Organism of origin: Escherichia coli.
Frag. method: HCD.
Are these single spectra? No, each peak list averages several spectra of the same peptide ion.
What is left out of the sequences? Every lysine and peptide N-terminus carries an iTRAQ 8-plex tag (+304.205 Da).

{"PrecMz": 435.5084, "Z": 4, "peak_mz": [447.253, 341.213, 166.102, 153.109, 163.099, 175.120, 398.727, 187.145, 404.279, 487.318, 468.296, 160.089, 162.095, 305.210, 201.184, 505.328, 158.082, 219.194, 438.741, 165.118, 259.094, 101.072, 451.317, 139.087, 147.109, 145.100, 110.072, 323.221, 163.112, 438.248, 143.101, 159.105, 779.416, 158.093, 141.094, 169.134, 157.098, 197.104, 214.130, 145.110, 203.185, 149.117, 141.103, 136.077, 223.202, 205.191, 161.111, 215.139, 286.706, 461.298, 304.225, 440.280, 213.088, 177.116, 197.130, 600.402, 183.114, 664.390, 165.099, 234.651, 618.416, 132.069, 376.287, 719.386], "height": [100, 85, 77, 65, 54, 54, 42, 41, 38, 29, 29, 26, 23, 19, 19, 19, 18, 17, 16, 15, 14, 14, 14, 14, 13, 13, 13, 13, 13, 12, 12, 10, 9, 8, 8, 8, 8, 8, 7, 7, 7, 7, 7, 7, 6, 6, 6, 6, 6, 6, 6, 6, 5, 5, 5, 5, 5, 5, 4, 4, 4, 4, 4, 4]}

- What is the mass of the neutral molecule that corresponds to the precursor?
  Subtract 1.00728 from the m/z and multiply the result by 4: 1738.004 Da.

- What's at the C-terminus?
  It is arginine (R).

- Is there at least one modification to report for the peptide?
  Yes, specifically deamidation on N7.

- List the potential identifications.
  VTIIDPN(+0.98)GRPPVR (almost certain, 99%)

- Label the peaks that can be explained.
  447.253	y(8) 2+
341.213	y(6) 2+
175.120	y(1)
398.727	y(7) 2+
404.279	b(1)
487.318	b(2)-H2O
468.296	y(4)
305.210	intact tag
505.328	b(2)
438.741	y(8)-NH3 2+
779.416	y(7)-NH3
158.093	y(1)-NH3
600.402	b(3)-H2O
664.390	y(6)-NH3
234.651	y(4) 2+
618.416	b(3)
376.287	a(1)

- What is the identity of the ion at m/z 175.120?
  For m/z 175.120, the assignment is y(1): the last residue (R), charge 1+.